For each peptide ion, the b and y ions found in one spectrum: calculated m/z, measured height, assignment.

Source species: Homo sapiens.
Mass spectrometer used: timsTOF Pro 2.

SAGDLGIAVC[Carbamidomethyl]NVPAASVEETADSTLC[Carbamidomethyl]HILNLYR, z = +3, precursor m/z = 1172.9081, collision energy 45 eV
331.125	85	b4
338.182	49	y2
444.209	31	b5
501.230	63	b6
565.309	46	y4
614.314	100	b7
678.393	25	y5
685.352	63	b8
695.369	43	y11++
784.420	85	b9
791.477	43	y6
944.451	46	b10
1058.494	39	b11
1088.567	66	y8
1157.562	13	b12
1180.581	27	y21++
1230.115	37	y22++
1302.699	49	y10
1363.623	59	b27++
1367.152	42	y24++
1416.686	42	y25++
1452.205	51	y26++
1508.747	68	y27++
1537.258	65	y28++

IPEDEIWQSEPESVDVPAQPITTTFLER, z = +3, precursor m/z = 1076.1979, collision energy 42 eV
304.162	25	y2
539.301	27	y9++
564.314	34	y4
584.256	29	b5
603.330	46	y10++
665.362	28	y5
687.375	100	y12++
697.340	32	b6
736.909	43	y13++
766.409	29	y6
794.422	47	y14++
843.957	51	y15++
867.457	36	y7
883.420	29	b7
887.473	32	y16++
980.541	29	y8
1000.520	22	y18++
1011.478	34	b8
1065.042	40	y19++
1077.594	64	y9
1098.510	23	b9
1108.558	30	y20++
1205.652	34	y10
1227.553	63	b10
1265.627	9	y22++
1373.742	13	y12
1472.811	20	y13
1587.838	12	y14
1639.749	19	b14

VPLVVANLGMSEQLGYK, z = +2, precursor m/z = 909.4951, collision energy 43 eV
197.128	45	b2
310.176	60	y2
310.213	100	b3
480.282	73	y4
508.349	64	b5
579.386	64	b6
608.340	77	y5
693.429	32	b7
806.513	28	b8
1012.477	29	y9
1125.561	31	y10
1338.709	6	b13
1409.709	29	y13